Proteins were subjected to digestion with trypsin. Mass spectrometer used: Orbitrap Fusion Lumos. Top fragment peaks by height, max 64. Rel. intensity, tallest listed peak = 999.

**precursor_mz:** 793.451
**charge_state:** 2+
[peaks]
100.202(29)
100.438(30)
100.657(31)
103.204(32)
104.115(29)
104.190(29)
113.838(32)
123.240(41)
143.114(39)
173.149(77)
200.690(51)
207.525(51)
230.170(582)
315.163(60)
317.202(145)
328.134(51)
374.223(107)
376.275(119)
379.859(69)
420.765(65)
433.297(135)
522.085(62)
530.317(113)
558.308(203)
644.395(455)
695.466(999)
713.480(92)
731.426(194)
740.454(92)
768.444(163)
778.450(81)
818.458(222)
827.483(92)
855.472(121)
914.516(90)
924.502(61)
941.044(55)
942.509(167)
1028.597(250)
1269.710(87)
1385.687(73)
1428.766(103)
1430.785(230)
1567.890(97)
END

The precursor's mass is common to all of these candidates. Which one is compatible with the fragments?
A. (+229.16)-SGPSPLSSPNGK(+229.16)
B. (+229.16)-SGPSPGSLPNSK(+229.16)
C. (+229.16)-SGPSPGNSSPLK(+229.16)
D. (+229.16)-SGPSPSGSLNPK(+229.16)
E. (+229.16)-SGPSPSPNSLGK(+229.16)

(+229.16)-SGPSPLSSPNGK(+229.16) (A). Match counts for b and y ions: 13 for A, 6 for B, 6 for C, 6 for D and 7 for E.

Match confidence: 0.99
Fragment annotation: 230.170 = intact tag, 644.395 = y4, 1028.597 = y8, 818.458 = y6, 558.308 = b4, 731.426 = y5, 942.509 = b8, 768.444 = b6, 317.202 = b1, 433.297 = y2, 855.472 = b7, 376.275 = y1, 530.317 = y3-NH3, 374.223 = b2, 827.483 = a7, 740.454 = a6, 914.516 = y7-NH3, 1269.710 = y11, 924.502 = b8-H2O